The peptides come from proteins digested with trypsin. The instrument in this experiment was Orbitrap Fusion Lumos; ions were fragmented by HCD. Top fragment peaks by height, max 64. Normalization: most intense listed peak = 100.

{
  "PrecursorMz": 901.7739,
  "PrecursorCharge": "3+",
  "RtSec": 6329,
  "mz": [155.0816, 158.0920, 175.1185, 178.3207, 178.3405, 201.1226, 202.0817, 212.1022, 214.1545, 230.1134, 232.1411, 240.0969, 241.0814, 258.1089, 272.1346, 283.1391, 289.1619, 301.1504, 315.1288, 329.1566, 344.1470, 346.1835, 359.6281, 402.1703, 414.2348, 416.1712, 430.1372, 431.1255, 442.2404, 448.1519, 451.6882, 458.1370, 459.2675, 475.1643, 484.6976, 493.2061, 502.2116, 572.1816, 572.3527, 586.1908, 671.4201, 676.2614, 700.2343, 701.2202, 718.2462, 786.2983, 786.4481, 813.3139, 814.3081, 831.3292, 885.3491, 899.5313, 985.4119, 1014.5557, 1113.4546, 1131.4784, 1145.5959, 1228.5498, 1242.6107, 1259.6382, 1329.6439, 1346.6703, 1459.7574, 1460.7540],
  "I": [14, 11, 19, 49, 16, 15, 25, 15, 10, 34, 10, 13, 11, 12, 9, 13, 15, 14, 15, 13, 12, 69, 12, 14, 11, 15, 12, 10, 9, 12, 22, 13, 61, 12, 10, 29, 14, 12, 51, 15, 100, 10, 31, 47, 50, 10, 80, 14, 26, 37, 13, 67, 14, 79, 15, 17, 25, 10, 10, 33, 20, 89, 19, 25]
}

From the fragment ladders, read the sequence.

Precursor m/z = 901.7739, charge = 3+, neutral mass = 2702.300 Da.

y-ion ladder, read starting at the C-terminus, from H2O plus a proton (19.018):
y1 175.1185: +156.1007 = R
y2 232.1411: +57.0226 = G
y3 289.1619: +57.0208 = G
y4 346.1835: +57.0216 = G
y5 459.2675: +113.0840 = L/I
y6 572.3527: +113.0852 = L/I
y7 671.4201: +99.0674 = V
y8 786.4481: +115.0280 = D
y9 899.5313: +113.0832 = L/I
y10 1014.5557: +115.0244 = D
y11 1145.5959: +131.0402 = M
y12 1259.6382: +114.0423 = N
y13 1346.6703: +87.0321 = S
y14 1459.7574: +113.0871 = L/I
Subtracting the last y ion from MH+: 1243.55 = a gap that this step does not resolve

In the b series, reading runs from the N-terminus and begins at a proton (1.007):
b2 258.1089: +257.1016 = possibly A + W, or C(+57.02) + P, or E + Q
b3 315.1288: +57.0199 = G
b4 475.1643: +160.0355 = C(+57.02)
b6 718.2462: +243.0819 = possibly D + Q, or E + N, or G + W
b7 831.3292: +113.0830 = L/I
b? 1131.4784: +300.1492 = a gap that this step does not resolve

The complement of y 1459.7574 lies 113.08 from b 1131.4784: L/I

Putting the steps together: [257.1016 Da]GC(cam)[243.0819 Da]L[300.1492 Da]LLSNMDLDVLLGGGR. This is not a full sequence. Each L may be isoleucine.

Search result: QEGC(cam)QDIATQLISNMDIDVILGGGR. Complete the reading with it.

257.1016: QE, 257.101 by calculation
243.0819: QD, 243.086 by calculation
300.1492: ATQ, 300.143 by calculation
The peptide's calculated mass is 2702.300 Da.

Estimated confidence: 99%
Peak annotations: {"175.12": "y1", "232.14": "y2", "289.16": "y3", "346.18": "y4", "459.27": "y5", "572.35": "y6", "671.42": "y7", "786.45": "y8", "899.53": "y9", "1014.56": "y10", "1145.60": "y11", "1259.64": "y12", "1346.67": "y13", "1459.76": "y14", "258.11": "b2", "315.13": "b3", "475.16": "b4", "718.25": "b6", "831.33": "b7", "1131.48": "b10", "158.09": "y1-NH3", "272.13": "y3-NH3", "329.16": "y4-NH3", "442.24": "y5-NH3", "1242.61": "y12-NH3", "1329.64": "y13-NH3", "240.10": "b2-H2O", "241.08": "b2-NH3", "458.14": "b4-NH3", "586.19": "b5-NH3", "700.23": "b6-H2O", "701.22": "b6-NH3", "813.31": "b7-H2O", "814.31": "b7-NH3", "885.35": "b8-NH3", "985.41": "b9-H2O", "1113.45": "b10-H2O", "230.11": "a2", "201.12": "int IS", "202.08": "int SN", "283.14": "int ATQ-H2O", "301.15": "int ATQ", "344.15": "int DID", "414.23": "int IATQ", "448.15": "int SNMD", "1460.75": "y14 isotope"}